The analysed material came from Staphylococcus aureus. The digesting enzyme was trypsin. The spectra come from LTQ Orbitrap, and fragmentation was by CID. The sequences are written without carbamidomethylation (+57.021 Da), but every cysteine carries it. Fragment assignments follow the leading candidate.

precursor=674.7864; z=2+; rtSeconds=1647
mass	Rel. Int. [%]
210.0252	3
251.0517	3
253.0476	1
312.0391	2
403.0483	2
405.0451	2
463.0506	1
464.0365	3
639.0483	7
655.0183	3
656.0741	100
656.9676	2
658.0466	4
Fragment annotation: no assignments
Match: MENMTEYQFR, toss-up